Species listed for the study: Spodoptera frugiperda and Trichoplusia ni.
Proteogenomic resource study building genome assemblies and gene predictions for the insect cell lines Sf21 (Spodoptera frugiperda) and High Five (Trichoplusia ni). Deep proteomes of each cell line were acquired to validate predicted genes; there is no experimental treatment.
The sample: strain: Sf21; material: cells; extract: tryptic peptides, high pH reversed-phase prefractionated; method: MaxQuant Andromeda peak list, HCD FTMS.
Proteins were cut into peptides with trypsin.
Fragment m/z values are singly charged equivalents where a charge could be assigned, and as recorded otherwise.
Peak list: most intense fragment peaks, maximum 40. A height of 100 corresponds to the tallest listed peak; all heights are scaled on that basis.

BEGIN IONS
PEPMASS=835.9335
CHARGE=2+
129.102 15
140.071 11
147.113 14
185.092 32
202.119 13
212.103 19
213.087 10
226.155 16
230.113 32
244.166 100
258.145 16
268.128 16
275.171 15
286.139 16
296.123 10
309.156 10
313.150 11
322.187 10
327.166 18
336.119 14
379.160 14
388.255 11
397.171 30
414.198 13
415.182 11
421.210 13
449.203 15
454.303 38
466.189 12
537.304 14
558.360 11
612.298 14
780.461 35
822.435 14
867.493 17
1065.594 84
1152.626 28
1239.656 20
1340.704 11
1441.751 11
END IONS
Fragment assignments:
- 147.11: y1
- 244.17: y2
- 454.30: y4
- 780.46: y7
- 867.49: y8
- 1065.59: y10
- 1152.63: y11
- 1239.66: y12
- 1340.70: y13
- 1441.75: y14
- 230.11: b2
- 129.10: y1-H2O
- 226.16: y2-H2O
- 212.10: b2-H2O
- 213.09: b2-NH3
- 313.15: b3-H2O
- 414.20: b4-H2O
- 415.18: b4-NH3
- 202.12: a2
- 185.09: int(SP)
- 268.13: int(SPT-H2O)
- 286.14: int(SPT)
- 309.16: int(PTQ-H2O)
- 327.17: int(PTQ)
- 537.30: int(PTQPI)
- 612.30: int(PTSPTQ)
Putative peptide: QTTTSSPTSPTQPIPK (prob. 99%)
Formula: C71H119N19O27
Calculated mass: 1669.8523 Da
Explained intensity: 76%
Measured neutral mass: 1669.852 Da
Order not fixed by the main ion series: Q1-T2, P7-T8, P10-Q12, P13-I14